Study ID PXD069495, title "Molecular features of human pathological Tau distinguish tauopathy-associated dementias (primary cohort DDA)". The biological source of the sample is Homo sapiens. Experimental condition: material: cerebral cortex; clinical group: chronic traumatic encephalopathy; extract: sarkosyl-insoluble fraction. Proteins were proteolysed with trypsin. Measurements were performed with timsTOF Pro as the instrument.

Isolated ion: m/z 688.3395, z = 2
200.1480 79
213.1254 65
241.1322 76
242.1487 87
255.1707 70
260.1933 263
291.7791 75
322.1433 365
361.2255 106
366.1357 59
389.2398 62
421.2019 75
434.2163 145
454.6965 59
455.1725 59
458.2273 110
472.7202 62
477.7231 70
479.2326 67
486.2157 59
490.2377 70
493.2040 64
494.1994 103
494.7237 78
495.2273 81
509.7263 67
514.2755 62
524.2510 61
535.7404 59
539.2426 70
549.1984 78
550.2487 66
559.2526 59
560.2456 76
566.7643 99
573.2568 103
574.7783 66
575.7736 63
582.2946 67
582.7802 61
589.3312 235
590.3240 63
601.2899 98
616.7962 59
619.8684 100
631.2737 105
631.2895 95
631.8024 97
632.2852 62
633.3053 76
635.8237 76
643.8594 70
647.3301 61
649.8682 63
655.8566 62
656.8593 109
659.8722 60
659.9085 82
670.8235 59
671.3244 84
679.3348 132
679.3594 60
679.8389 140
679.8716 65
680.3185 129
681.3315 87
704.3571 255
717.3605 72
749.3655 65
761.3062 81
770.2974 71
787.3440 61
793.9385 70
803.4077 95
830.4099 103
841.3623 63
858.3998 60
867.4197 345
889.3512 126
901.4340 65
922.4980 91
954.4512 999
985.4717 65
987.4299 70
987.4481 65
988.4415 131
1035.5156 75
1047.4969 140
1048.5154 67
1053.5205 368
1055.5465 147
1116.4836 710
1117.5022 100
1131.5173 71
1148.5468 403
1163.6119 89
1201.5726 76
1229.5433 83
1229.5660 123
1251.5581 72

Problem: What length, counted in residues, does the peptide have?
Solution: 11 residues.

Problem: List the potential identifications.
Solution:
  LNTEDREEEIK (prob. 99%)

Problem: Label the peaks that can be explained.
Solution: y(2) = 260.1933; y(3) = 389.2398; b(4) = 458.2273; y(8)++ = 524.2510; b(5) = 573.2568; y(9)++ = 574.7783; y(10)++ = 631.8024; y(5) = 647.3301; precursor-H2O++ = 679.3348; precursor-NH3++ = 679.8389; b(7)-NH3 = 841.3623; b(7) = 858.3998; y(7)-NH3 = 901.4340; b(8) = 987.4299; y(8) = 1047.4969; b(9) = 1116.4836; y(9)-NH3 = 1131.5173; y(9) = 1148.5468; a(10) = 1201.5726; b(10) = 1229.5660